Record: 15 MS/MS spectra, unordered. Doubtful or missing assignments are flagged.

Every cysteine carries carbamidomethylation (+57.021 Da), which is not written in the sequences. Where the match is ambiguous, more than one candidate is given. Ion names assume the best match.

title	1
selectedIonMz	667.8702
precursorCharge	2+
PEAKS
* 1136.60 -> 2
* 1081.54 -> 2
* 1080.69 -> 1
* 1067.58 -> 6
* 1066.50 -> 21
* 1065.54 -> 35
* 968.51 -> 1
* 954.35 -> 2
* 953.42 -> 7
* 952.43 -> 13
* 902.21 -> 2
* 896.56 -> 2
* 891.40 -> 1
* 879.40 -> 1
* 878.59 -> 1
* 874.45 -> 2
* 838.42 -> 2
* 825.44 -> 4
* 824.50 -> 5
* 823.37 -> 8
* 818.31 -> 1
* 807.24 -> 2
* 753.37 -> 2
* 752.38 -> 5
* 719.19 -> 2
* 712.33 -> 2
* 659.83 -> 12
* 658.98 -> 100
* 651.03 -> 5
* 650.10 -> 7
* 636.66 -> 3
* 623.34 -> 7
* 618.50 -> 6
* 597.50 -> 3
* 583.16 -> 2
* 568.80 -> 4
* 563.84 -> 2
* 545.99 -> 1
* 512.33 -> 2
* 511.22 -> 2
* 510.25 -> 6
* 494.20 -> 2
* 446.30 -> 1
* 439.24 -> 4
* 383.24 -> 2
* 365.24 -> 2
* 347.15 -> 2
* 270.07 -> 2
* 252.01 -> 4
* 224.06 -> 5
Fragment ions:
  252.01 b(2)-H2O
  365.24 b(3)-H2O
  383.24 b(3)
  439.24 y(3)
  494.20 b(4)-H2O
  510.25 y(4)
  511.22 y(4) isotope
  512.33 b(4)
  597.50 y(10)++
  623.34 y(5)
  658.98 prec-H2O++
  712.33 b(6)
  752.38 y(6)
  753.37 y(6) isotope
  823.37 y(7)
  824.50 y(7) isotope
  825.44 b(7)
  952.43 y(8)
  953.42 y(8) isotope
  1065.54 y(9)
  1066.50 y(9) isotope
Leading candidate: [Acetyl]-VKLEAEIATYR (leaning, 70%); or VK[Acetyl]LEAEIATYR (doubtful, 15%)

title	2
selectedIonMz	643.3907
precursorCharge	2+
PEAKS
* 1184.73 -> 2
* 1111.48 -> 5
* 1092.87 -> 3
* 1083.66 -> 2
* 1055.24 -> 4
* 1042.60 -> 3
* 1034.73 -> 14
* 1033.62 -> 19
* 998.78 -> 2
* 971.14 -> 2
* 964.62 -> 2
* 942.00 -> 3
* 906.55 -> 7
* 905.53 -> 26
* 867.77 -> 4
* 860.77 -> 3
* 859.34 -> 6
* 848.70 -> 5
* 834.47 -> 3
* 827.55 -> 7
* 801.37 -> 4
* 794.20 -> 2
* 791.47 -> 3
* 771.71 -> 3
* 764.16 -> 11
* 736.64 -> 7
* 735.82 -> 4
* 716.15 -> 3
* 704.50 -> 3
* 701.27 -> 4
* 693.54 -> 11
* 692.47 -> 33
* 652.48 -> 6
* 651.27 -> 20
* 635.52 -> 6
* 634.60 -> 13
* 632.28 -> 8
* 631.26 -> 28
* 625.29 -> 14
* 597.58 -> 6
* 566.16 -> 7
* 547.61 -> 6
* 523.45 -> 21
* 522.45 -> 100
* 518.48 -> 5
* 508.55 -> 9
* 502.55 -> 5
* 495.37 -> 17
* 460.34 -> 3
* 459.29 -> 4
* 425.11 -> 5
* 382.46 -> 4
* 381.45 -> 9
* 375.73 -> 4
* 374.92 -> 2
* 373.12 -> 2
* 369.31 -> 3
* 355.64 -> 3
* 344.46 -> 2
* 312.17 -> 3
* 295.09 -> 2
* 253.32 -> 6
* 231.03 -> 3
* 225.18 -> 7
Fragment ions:
  225.18 a(2)
  253.32 b(2)
  381.45 b(3)
  495.37 b(5)
  522.45 y(4)
  523.45 y(4) isotope
  634.60 prec-H2O++
  651.27 b(7)
  692.47 y(6)
  693.54 y(6) isotope
  791.47 y(7)
  848.70 y(8)
  905.53 y(9)
  906.55 y(9) isotope
  998.78 b(10)
  1033.62 y(10)
  1034.73 y(10) isotope
Leading candidate: [Delta:H(2)C(2)]-ILQGGVGIPHIR (fairly confident, 90%)

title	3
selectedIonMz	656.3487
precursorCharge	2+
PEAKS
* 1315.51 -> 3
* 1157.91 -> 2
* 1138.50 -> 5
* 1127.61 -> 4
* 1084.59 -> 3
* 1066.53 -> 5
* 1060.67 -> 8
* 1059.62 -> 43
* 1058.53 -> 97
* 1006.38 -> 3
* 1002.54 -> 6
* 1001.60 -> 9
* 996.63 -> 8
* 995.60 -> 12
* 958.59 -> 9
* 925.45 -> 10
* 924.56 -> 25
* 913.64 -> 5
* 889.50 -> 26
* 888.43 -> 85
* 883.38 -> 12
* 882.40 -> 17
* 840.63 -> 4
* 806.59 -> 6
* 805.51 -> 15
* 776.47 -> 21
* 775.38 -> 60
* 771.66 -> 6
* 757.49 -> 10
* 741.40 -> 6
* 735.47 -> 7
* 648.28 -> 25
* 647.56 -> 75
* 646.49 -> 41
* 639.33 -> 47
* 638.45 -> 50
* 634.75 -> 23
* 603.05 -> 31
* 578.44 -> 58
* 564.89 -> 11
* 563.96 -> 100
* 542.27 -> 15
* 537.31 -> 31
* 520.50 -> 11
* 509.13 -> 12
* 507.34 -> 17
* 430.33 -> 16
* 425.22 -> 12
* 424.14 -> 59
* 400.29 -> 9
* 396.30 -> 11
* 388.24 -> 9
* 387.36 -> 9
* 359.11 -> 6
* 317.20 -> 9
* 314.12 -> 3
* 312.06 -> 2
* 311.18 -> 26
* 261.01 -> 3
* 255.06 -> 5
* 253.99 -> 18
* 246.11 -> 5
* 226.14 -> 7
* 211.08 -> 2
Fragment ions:
  226.14 a(2)
  246.11 y(2)
  311.18 b(3)
  317.20 y(3)
  388.24 y(4)
  396.30 a(4)
  424.14 b(4)
  425.22 b(4) isotope
  537.31 b(5)
  646.49 y(6)
  647.56 prec-H2O++
  775.38 y(7)
  776.47 y(7) isotope
  888.43 y(8)
  889.50 y(8) isotope
  924.56 b(8)
  925.45 b(8) isotope
  995.60 b(9)
  996.63 b(9) isotope
  1001.60 y(9)
  1002.54 y(9) isotope
  1058.53 y(10)
  1059.62 y(10) isotope
  1066.53 b(10)
Leading candidate: [Delta:H(2)C(2)]-VQGLLEEEAAAR (leaning, 80%)

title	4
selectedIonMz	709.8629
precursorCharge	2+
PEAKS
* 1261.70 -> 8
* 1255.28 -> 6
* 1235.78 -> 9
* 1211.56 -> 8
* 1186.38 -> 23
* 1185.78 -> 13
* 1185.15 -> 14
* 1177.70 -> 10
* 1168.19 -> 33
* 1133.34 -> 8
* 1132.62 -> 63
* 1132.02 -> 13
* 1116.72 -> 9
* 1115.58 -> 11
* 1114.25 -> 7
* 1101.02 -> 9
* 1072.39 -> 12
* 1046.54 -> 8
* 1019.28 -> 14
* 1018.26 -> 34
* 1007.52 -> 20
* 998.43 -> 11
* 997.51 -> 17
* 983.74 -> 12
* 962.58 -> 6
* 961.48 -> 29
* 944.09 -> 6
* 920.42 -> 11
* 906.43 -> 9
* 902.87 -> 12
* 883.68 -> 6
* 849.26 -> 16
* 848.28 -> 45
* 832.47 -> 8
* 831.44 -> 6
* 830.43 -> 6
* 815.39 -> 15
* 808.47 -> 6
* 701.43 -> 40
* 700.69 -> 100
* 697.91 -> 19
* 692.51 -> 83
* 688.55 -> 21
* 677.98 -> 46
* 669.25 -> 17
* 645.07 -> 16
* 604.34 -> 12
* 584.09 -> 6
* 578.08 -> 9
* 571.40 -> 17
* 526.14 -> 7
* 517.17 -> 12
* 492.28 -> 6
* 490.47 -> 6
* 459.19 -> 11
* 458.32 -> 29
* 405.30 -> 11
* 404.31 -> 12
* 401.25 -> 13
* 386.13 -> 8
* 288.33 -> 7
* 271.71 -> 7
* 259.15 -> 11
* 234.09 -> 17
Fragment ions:
  234.09 y(2)
  259.15 a(2)
  401.25 b(3)
  404.31 y(4)
  458.32 b(4)
  459.19 b(4) isotope
  517.17 y(5)
  571.40 b(5)
  604.34 y(6)
  700.69 prec-H2O++
  815.39 b(7)
  830.43 y(8)-H2O
  831.44 y(8)-NH3
  848.28 y(8)
  849.26 y(8) isotope
  961.48 y(9)
  962.58 y(9) isotope
  997.51 b(9)-H2O
  1018.26 y(10)
  1019.28 y(10) isotope
  1072.39 b(10)
  1115.58 y(11)-NH3
  1116.72 y(11)-NH3 isotope
  1132.62 y(11)
  1185.78 b(11)
Leading candidate: [Acetyl]-MLNGLEDSIGLSK (fairly confident, 90%)

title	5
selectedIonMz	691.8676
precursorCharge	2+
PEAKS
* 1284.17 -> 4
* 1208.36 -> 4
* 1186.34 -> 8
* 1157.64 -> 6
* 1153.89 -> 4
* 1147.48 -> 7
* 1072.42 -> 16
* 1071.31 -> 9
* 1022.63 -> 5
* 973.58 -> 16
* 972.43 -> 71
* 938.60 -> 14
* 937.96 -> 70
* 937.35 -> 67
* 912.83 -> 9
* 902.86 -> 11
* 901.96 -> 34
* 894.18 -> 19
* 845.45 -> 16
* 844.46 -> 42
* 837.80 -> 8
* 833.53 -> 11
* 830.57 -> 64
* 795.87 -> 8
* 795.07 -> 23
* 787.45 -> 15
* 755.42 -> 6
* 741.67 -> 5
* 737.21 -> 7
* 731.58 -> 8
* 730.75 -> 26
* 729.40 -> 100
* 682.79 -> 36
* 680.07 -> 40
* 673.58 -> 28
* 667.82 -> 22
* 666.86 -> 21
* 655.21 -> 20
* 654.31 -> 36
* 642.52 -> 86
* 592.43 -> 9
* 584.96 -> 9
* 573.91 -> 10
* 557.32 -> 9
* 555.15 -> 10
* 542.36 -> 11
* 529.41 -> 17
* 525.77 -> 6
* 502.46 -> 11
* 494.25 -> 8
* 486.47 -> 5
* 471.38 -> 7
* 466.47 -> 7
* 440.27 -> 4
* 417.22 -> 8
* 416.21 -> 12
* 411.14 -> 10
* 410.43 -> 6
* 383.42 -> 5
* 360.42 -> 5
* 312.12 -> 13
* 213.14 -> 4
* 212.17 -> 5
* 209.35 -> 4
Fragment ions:
  312.12 b(3)
  411.14 b(4)
  416.21 y(3)
  529.41 y(4)
  584.96 y(10)-H2O++
  642.52 y(11)++
  654.31 b(6)
  655.21 b(6) isotope
  682.79 prec-H2O++
  729.40 y(6)
  844.46 y(7)
  845.45 y(7) isotope
  972.43 y(8)
  973.58 y(8) isotope
Leading candidate: VPDVQDGE[Methyl]LQLR (fairly confident, 90%)

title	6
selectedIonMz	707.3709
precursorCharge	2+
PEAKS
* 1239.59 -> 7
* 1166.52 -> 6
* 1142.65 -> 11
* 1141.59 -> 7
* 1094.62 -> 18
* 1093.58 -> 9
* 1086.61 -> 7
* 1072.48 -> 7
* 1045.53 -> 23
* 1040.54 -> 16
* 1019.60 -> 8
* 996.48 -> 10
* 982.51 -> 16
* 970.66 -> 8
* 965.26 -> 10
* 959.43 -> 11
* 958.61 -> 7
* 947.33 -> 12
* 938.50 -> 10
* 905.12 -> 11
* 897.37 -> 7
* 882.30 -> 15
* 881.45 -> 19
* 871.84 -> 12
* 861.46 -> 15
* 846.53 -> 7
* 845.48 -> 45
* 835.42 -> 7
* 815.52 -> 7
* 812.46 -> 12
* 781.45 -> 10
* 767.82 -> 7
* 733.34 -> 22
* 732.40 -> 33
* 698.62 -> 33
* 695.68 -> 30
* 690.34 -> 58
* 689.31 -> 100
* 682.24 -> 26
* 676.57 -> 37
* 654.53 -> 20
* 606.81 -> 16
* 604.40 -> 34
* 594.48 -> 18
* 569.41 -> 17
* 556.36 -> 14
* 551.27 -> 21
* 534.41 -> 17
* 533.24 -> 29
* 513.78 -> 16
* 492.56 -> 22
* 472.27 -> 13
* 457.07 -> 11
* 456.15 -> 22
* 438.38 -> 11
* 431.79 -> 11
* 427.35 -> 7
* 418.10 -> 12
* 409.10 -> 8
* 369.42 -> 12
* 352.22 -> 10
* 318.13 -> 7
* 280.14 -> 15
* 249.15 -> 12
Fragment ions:
  352.22 b(3)-NH3
  456.15 b(4)
  533.24 y(4)
  551.27 b(5)-H2O
  569.41 b(5)
  604.40 y(5)
  682.24 b(6)
  698.62 prec-H2O++
  732.40 y(6)
  845.48 y(7)
  846.53 y(7) isotope
  881.45 b(8)
  958.61 y(8)
  982.51 b(9)
  1045.53 y(9)
  1093.58 b(10)-H2O
  1239.59 b(11)
Leading candidate: [Delta:H(2)C(2)]-LNDSILQATEQR (fairly confident, 90%)

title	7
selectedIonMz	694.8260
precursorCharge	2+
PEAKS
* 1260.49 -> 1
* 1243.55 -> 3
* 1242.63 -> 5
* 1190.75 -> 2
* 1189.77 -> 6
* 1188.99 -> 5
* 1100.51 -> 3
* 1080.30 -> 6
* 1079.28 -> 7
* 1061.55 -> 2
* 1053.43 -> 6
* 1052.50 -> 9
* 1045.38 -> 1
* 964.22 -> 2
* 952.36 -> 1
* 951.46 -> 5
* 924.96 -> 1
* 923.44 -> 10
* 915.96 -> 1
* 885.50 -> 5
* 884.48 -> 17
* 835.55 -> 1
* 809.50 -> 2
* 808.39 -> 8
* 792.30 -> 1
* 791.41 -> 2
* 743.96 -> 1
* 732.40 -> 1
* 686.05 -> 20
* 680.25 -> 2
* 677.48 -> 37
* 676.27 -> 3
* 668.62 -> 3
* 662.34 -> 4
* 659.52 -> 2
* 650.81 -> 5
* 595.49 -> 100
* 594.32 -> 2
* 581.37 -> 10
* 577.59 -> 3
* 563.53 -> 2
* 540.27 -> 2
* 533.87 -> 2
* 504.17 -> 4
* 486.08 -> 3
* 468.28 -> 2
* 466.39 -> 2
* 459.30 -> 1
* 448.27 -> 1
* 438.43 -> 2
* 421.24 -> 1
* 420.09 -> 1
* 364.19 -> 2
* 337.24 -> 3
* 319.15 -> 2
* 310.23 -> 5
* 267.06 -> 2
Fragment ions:
  310.23 y(2)
  319.15 b(3)-H2O
  337.24 b(3)
  581.37 y(4)
  595.49 y(9)++
  659.52 y(10)++
  662.34 y(5)-H2O
  686.05 prec-H2O++
  808.39 b(7) or y(6)
  923.44 y(7)
  951.46 b(8)
  952.36 b(8) isotope
  1052.50 y(8)
  1053.43 y(8) isotope
  1242.63 b(10)
  1243.55 b(10) isotope
Leading candidate: AQHEDQVE[Methyl]QYK (fairly confident, 90%)

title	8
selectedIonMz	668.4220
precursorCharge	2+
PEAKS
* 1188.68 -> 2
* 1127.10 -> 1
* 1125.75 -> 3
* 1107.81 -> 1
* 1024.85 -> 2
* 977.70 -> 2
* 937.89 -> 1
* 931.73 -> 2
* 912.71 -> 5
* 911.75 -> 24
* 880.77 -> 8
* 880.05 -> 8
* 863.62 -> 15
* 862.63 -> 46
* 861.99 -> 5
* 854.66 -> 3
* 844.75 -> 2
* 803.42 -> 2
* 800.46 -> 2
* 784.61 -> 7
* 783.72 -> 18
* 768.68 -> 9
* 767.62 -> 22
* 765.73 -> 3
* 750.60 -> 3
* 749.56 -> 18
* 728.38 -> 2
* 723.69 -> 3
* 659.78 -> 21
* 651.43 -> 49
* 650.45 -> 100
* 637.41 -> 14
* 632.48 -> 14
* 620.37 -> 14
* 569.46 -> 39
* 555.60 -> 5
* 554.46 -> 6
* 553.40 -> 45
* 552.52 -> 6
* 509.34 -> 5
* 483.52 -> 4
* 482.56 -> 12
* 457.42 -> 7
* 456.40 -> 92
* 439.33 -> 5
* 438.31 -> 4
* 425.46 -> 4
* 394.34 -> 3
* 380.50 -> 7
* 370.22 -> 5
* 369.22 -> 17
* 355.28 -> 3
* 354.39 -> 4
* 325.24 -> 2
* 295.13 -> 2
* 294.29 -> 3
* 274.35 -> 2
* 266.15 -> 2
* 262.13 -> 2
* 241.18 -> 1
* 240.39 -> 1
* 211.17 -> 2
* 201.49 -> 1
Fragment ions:
  294.29 b(3)-H2O
  425.46 b(4)
  438.31 y(4)-H2O
  439.33 y(4)-NH3
  456.40 y(4)
  457.42 y(4) isotope
  482.56 b(5)
  483.52 b(5) isotope
  552.52 y(5)-NH3
  553.40 b(6)
  554.46 b(6) isotope
  569.46 y(5)
  620.37 y(12)++
  659.78 prec-H2O++
  749.56 b(8)-H2O
  750.60 b(8)-H2O isotope
  765.73 y(7)-H2O
  767.62 b(8)
  768.68 b(8) isotope
  783.72 y(7)
  784.61 y(7) isotope
  854.66 y(8)
  862.63 b(9)-H2O
  863.62 b(9)-H2O isotope
  880.77 b(9)
  911.75 y(9)
  912.71 y(9) isotope
  977.70 b(10)
  1125.75 y(11)
Leading candidate: [Delta:H(2)C(2)]-ALTLGALTLPLAR (fairly confident, 85%)

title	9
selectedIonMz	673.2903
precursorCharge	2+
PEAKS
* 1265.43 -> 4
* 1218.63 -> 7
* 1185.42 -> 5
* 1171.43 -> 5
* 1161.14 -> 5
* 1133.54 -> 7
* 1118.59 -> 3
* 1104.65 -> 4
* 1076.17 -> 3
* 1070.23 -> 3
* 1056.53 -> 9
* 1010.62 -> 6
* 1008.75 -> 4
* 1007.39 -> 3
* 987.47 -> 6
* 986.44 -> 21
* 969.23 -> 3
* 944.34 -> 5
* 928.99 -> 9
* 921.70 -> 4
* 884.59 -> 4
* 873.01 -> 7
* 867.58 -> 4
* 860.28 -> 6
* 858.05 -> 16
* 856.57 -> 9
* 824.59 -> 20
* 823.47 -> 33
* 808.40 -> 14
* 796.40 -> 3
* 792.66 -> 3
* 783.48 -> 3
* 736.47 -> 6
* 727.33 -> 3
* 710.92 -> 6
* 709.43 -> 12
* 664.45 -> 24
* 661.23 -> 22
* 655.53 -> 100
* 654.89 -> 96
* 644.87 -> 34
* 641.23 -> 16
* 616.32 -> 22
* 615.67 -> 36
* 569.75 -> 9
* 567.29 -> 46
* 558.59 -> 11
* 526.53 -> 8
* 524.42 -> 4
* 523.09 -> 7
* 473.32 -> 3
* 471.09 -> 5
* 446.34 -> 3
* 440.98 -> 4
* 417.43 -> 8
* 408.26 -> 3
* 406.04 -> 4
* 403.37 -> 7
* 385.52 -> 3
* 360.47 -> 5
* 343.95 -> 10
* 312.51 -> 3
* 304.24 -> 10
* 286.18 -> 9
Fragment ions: no assignments
Leading candidate: no confident match

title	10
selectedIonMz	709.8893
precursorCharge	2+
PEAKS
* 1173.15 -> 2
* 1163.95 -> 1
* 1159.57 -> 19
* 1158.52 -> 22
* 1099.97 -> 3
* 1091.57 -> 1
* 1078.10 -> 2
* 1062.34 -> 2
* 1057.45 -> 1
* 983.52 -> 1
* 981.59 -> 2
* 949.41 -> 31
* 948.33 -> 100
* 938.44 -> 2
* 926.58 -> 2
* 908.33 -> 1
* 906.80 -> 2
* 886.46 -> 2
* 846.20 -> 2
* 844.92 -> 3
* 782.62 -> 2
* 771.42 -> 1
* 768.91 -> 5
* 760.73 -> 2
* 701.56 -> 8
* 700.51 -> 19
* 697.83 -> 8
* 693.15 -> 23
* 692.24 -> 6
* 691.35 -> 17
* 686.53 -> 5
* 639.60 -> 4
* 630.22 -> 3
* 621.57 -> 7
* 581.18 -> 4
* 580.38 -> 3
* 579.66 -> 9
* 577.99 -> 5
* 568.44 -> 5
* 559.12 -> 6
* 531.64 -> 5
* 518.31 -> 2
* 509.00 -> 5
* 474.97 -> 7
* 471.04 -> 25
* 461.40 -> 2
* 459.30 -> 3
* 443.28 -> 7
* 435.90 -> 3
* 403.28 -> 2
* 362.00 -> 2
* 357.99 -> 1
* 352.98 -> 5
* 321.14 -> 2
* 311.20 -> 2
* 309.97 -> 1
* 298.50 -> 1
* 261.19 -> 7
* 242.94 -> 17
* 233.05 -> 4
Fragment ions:
  233.05 a(2)
  242.94 b(2)-H2O
  261.19 b(2)
  443.28 a(4)
  471.04 b(4)
  579.66 y(10)++
  700.51 prec-H2O++
  948.33 y(8)
  949.41 y(8) isotope
  1158.52 y(10)
  1159.57 y(10) isotope
Leading candidate: [Delta:H(2)C(2)]-FSPIPFPPLSYK (fairly confident, 90%)

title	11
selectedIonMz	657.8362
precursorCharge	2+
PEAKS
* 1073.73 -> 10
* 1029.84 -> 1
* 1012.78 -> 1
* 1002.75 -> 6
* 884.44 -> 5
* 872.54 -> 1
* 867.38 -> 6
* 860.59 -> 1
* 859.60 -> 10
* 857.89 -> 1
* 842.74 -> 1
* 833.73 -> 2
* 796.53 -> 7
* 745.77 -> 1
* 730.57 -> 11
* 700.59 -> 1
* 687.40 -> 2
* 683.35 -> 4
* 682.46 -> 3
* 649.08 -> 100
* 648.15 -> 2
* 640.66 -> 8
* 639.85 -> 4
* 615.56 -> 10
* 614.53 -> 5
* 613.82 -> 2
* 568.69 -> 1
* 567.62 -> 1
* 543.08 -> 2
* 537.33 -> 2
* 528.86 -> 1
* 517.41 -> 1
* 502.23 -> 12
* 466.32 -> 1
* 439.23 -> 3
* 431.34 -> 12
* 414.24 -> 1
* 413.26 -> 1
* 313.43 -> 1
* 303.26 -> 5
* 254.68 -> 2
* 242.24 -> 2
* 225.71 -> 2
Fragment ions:
  242.24 b(2)
  303.26 y(2)
  431.34 y(3)
  439.23 b(4)-NH3
  502.23 y(4) or y(8)++
  537.33 y(9)++
  615.56 y(5)
  649.08 prec-H2O++
  682.46 b(6)-H2O
  683.35 b(6)-NH3
  730.57 y(6)
  796.53 b(7)-NH3
  859.60 y(7)
  860.59 y(7) isotope
  867.38 b(8)-NH3
  884.44 b(8)
  1002.75 y(8)
  1073.73 y(9)
Leading candidate: QLAE[Methyl]EDLAQQR (fairly confident, 90%)

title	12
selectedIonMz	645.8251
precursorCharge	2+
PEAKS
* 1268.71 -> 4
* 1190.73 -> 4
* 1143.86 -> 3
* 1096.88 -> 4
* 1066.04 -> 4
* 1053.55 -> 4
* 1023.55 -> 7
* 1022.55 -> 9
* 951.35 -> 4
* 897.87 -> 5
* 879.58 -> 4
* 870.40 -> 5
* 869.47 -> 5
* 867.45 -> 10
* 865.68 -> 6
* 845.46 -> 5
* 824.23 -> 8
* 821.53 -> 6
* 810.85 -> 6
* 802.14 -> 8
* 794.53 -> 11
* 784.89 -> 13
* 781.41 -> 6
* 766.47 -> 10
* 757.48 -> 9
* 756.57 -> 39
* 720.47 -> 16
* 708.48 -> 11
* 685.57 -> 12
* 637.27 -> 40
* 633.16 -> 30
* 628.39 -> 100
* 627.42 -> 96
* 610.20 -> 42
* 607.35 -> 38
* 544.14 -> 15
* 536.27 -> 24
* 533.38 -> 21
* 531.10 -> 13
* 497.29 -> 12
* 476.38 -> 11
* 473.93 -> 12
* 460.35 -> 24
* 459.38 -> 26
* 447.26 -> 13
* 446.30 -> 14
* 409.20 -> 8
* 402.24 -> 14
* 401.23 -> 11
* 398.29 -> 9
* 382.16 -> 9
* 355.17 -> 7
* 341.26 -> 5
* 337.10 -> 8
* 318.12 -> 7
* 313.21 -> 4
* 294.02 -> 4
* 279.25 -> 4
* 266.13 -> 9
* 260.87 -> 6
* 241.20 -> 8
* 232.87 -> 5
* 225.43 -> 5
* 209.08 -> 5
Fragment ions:
  241.20 a(2)
  341.26 y(5)++
  398.29 b(3)
  497.29 b(4)
  610.20 b(5)
  637.27 prec-H2O++
  794.53 y(6)
  1022.55 y(8)
Leading candidate: [Delta:H(2)C(2)]-ELEVLLM[Oxidation]CNK (tentative, 40%)

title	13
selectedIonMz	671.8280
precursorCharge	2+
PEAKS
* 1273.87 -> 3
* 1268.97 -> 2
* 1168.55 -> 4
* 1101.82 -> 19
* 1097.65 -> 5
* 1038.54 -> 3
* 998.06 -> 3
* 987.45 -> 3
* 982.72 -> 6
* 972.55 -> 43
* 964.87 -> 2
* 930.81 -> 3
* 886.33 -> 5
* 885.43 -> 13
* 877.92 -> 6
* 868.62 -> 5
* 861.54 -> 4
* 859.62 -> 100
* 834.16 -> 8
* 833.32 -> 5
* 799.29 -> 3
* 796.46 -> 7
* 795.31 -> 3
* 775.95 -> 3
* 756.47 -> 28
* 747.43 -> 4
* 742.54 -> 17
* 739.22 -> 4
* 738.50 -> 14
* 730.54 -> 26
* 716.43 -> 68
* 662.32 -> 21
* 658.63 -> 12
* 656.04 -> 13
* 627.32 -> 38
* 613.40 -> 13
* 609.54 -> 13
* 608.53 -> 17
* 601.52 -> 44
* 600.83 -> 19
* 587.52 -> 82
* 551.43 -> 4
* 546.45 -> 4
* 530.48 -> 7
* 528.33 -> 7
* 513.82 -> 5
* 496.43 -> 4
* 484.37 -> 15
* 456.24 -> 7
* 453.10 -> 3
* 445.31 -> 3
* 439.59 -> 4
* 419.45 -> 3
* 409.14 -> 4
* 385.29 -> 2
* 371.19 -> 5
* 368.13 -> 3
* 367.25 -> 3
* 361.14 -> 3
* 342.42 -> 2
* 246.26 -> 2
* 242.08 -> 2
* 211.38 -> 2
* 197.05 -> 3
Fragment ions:
  246.26 y(2)
  361.14 y(3)
  371.19 b(4)
  456.24 a(5)
  484.37 b(5)
  551.43 y(9)++
  587.52 y(5)
  600.83 y(10)++
  627.32 b(6)
  716.43 y(6)
  738.50 b(7)-H2O
  756.47 b(7)
  859.62 y(7)
  972.55 y(8)
  982.72 b(9)
  1097.65 b(10)
  1101.82 y(9)
  1168.55 b(11)
Leading candidate: AAVELE[Methyl]EPEDAR (leaning, 80%); or AAVELEE[Methyl]PEDAR (doubtful, 10%)

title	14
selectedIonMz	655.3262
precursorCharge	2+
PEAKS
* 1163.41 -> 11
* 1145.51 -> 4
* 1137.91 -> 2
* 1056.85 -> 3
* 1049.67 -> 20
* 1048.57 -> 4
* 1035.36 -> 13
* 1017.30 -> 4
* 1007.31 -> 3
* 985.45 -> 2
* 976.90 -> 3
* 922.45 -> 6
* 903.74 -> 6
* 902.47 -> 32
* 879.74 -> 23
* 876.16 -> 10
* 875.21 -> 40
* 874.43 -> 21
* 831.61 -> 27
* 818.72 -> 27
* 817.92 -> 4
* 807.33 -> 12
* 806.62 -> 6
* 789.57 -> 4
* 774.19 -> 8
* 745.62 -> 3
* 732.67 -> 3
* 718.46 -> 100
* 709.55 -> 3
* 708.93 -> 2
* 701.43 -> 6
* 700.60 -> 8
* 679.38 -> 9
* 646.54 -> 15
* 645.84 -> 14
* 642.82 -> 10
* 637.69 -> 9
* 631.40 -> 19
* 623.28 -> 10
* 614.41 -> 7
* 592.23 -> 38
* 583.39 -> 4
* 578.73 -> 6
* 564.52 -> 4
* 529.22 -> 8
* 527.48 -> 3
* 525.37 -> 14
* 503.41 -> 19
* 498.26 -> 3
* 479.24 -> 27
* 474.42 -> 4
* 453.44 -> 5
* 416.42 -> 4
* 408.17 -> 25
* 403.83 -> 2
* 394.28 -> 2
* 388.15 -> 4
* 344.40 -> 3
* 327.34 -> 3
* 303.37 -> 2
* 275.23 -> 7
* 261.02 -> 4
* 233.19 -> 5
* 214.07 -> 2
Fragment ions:
  233.19 a(2)
  261.02 b(2)
  275.23 y(2)
  388.15 y(3)
  408.17 b(3)
  416.42 y(7)++
  479.24 b(4)
  503.41 y(4)
  525.37 y(9)++
  592.23 b(5)
  614.41 y(5)-NH3
  631.40 y(5)
  646.54 prec-H2O++
  679.38 b(6)
  718.46 y(6)
  807.33 b(7)
  831.61 y(7)
  902.47 y(8)
  922.45 b(8)
  1035.36 b(9)
  1049.67 y(9)
  1145.51 b(10)-H2O
  1163.41 b(10)
Leading candidate: [Delta:H(2)C(2)]-SFM[Oxidation]ALSQDIQK (fairly confident, 90%)

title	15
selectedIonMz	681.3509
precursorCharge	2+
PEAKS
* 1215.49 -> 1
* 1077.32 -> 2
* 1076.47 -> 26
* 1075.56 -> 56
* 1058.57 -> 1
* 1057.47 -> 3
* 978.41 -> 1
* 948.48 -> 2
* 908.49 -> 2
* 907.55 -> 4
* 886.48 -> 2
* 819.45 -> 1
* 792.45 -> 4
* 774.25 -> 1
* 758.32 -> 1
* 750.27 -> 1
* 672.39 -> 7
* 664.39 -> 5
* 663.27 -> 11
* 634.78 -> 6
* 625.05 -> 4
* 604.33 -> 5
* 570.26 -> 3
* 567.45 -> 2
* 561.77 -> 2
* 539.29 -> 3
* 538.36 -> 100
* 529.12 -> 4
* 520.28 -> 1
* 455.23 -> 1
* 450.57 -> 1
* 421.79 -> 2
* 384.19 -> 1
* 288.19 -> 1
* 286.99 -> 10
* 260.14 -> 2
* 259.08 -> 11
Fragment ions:
  259.08 a(2)
  538.36 y(11)++
  570.26 b(5)
  604.33 y(6)
  672.39 prec-H2O++
  792.45 y(8)
  907.55 y(9)
  908.49 y(9) isotope
  1057.47 y(11)-H2O
  1075.56 y(11)
  1076.47 y(11) isotope
Leading candidate: [Delta:H(2)C(2)]-LFPADTSPSTATK (leaning, 65%)

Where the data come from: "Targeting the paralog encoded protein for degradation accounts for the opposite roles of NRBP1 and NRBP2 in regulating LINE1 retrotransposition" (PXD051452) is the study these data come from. The analysed material came from Homo sapiens. The digestion used trypsin. Fragments were measured at unit resolution, so match them within 0.5 m/z.